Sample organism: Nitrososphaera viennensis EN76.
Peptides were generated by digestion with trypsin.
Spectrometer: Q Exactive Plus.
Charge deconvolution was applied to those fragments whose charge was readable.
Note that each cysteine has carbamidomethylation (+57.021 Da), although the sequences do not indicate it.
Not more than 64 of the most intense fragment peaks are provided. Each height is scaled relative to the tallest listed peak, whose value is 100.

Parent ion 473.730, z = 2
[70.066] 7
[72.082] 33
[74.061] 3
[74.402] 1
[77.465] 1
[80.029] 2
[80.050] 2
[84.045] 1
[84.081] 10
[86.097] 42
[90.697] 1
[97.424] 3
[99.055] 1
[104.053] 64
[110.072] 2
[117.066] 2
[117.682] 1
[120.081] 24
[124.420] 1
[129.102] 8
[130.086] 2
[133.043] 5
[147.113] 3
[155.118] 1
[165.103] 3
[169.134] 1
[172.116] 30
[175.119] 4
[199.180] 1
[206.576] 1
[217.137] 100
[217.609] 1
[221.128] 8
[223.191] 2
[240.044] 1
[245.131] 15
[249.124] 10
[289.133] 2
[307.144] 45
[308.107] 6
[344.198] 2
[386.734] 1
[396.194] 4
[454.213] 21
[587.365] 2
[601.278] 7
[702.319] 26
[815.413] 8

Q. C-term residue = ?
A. Lysine [K].

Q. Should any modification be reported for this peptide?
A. No, none to report.

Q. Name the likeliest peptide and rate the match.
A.
1. MLTFFCK, 99%

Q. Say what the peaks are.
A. 147.11: y(1) | 307.14: y(2) | 454.21: y(3) | 601.28: y(4) | 815.41: y(6) | 245.13: b(2) | 129.10: y(1)-18 | 130.09: y(1)-17 | 289.13: y(2)-18 | 217.14: a(2) | 221.13: int TF-28 | 249.12: int TF | 308.11: int FC | 396.19: int TFF | 74.06: Imm-T | 84.08: Imm-K-17 | 86.10: Imm-L/I | 104.05: Imm-M | 120.08: Imm-F | 133.04: Imm-C(cam)

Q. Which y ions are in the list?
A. y1, y2, y3, y4 and y6.

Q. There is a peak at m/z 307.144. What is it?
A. m/z 307.144 is assigned as y(2), that is, the last 2 residues (CK), charge 1+.

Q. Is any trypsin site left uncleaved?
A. Missed cleavages: none.

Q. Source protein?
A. Uncharacterized protein (NVIE_007840, A0A060HHG1), residues 9 to 15.